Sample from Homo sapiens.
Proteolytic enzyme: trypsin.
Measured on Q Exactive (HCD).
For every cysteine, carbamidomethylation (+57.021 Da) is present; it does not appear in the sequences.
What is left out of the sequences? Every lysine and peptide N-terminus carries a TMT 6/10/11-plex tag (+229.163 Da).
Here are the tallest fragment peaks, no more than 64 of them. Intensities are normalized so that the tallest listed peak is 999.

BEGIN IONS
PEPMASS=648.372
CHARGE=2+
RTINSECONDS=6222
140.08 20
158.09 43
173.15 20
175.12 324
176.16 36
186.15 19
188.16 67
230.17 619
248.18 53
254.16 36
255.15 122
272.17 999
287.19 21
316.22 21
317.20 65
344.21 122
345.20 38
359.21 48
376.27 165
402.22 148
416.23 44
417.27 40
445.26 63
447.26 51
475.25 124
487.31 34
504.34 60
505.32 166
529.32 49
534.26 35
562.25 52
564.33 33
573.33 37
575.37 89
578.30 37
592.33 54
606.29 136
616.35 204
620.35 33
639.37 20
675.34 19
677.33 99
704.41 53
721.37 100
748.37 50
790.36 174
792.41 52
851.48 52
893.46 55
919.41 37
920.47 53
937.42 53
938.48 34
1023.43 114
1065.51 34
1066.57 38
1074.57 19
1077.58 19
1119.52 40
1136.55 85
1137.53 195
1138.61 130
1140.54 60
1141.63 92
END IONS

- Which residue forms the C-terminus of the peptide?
  Lysine, i.e. K.

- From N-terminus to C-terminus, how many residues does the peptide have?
  A total of 7 residues.

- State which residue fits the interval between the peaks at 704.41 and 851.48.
  The match is phenylalanine (F): gap 147.07, residue mass 147.07.

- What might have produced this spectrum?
  1. SQFEAQK - 99%

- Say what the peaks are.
  y1 = 376.27 | y2 = 504.34 | y3 = 575.37 | y4 = 704.41 | y5 = 851.48 | b1 = 317.20 | b2 = 445.26 | b3 = 592.33 | b4 = 721.37 | b5 = 792.41 | b6 = 920.47 | y2-NH3 = 487.31 | a2 = 417.27 | a3 = 564.33 | precursor-H2O²⁺ = 639.37 | intact tag = 230.17

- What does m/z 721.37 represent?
  m/z 721.37 = b4; the first 4 residues (SQFE), charge 1+.

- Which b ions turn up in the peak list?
  b1, b2, b3, b4, b5 and b6.